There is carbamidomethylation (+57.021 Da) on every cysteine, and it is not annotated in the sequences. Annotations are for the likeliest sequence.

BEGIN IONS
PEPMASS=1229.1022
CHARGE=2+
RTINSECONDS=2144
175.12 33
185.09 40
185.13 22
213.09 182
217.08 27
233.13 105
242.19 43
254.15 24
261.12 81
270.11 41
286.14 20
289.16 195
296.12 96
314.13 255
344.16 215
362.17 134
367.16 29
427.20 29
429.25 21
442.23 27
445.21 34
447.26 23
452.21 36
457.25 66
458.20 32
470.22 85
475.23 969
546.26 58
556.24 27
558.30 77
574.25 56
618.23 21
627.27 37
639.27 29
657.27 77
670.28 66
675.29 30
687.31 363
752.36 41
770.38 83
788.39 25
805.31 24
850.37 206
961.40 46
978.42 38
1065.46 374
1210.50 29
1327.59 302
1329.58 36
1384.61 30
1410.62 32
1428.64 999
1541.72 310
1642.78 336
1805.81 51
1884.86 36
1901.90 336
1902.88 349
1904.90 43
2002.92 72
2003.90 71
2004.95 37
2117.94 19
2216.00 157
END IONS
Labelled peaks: y(1)+ (175.12); y(3)+ (289.16); y(5)+ (475.23); y(7)+ (687.31); y(8)+ (850.37); y(9)+ (978.42); y(10)+ (1065.46); y(12)+ (1327.59); y(13)+ (1428.64); y(14)+ (1541.72); y(15)+ (1642.78); y(17)+ (1902.88); y(20)+ (2216.00); b(2)+ (242.19); y(5)-NH3+ (458.20); y(7)-NH3+ (670.28); y(9)-NH3+ (961.40); y(11)-H2O+ (1210.50); y(13)-H2O+ (1410.62); internal-PD-CO (185.09); internal-PD (213.09); internal-DT (217.08); internal-PY-CO (233.13); internal-PY (261.12); internal-PDG (270.11); internal-PDT-H2O (296.12); internal-PDT (314.13); internal-TPY-H2O (344.16); internal-TPY (362.17); internal-KPDT (442.23); internal-PDTPY (574.25); internal-PDTPYT (675.29)
Assignment: LKPDTPYTITVYSQYPDGEGGR [99%]
Modifications: none
Chemical formula: C110H165N27O37
Theoretical neutral mass: 2456.1860 Da
Matched intensity: 79%
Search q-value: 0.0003
Source protein: Collagen alpha-1(XII) chain (Col12a1, Q60847)
Residues: 1815-1836
Taxon: Mus musculus
Precursor neutral mass: 2456.190 Da
Order not fixed by the main ion series: L1-K2, P3-T5, P6-Y7, V11-Y12, P16-D17, G18-E19

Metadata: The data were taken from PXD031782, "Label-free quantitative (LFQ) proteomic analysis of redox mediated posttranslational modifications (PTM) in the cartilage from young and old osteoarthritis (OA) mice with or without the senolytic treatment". Sampled organism(s): Mus musculus. Sample details: strain: C57BL/6; material: knee joint cartilage; health: osteoarthritis (anterior cruciate ligament transection). Digestion enzyme: trypsin. Data were collected on Q Exactive HF.